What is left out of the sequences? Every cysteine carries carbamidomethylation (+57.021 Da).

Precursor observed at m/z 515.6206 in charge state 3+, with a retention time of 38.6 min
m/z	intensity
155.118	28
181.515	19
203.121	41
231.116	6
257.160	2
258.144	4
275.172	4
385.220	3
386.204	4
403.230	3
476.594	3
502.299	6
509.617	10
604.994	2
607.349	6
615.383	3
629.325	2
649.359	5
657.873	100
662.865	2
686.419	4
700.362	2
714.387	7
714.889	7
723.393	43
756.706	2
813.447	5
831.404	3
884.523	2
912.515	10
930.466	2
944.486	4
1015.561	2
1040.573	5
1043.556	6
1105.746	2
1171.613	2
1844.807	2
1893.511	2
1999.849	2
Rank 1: VMTERLEALVQQK (confidence 0.99)
Chemical formula: C66H117N19O21S
Theoretical neutral mass: 1543.8392 Da
Error: +0.5 ppm
Explained intensity: 73%
Cleavages seen: 8 of 12
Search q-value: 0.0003
Order not fixed by the main ion series: E4-E7, Q12-K13
Labelled peaks: a2 (203.12); b2 (231.12); y2-H2O (257.16); y2-NH3 (258.14); y2 (275.17); y3-H2O (385.22); y3-NH3 (386.20); y3 (403.23); y4 (502.30); precursor-H2O+++ (509.62); y10++ (607.35); y5 (615.38); y11-NH3++ (649.36); y11++ (657.87); y6 (686.42); y12-H2O++ (714.39); y12-H2O++ iso1 (714.89); y12++ (723.39); b8 (930.47); a9 (1015.56); b9 (1043.56)

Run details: The sample derives from Chlamydomonas reinhardtii. Conditions of this sample: strain: CC-4422 (dhc1b-3, mt+); genotype: dhc1b-3 temperature-sensitive dynein-2 heavy chain mutant; material: cilia; treatment: 34 °C for 10 hours, in situ DSSO cross-linking; medium: Tris-acetate-phosphate (TAP); extract: DSSO cross-linked peptides, size exclusion chromatography fraction; fraction: SEC C4. Protease: trypsin. Acquisition instrument: Orbitrap Eclipse.